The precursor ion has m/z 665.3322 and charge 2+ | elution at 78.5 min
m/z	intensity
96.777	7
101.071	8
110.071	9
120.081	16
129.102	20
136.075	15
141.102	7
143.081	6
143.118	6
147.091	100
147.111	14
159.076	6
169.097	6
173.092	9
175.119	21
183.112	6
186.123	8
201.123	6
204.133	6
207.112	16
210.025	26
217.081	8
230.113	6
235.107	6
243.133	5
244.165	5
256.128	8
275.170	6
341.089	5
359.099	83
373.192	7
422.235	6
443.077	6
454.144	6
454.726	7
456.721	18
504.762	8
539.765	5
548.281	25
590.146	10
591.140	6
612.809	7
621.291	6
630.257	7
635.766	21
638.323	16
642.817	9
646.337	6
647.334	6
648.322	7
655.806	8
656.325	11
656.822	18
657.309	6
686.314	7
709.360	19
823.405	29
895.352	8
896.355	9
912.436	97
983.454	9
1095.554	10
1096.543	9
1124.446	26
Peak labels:
imm F	120.081
y1	175.119
a2	207.112
b2	235.107
y9++	504.762
y10-NH3++	539.765
y10++	548.281
y11-H2O++	612.809
b5	621.291
y6	638.323
parent-H2O++	656.325
parent-NH3++	656.822
y7	709.360
y8	823.405
y10	1095.554
Candidates:
* SFSK(+57.02)NAGFTGTR, 90%
Elemental formula: C57H88N18O19
Calculated monoisotopic mass: 1328.6473 Da
Error: +1.9 ppm
Matched intensity: 23%
Backbone bonds with an ion: 6 of 11
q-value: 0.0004
Stretches of unproven order: S1-F2, G7-T11

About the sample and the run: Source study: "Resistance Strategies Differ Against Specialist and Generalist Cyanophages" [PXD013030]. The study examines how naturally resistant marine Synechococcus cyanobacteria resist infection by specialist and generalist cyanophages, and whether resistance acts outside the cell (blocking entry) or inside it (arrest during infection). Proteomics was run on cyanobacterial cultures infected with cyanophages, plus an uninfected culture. Recorded for this sample: organism: Synechococcus; treatment: cyanophage infection. Protease for the digest: trypsin. Fragmentation: HCD; instrument: Q Exactive.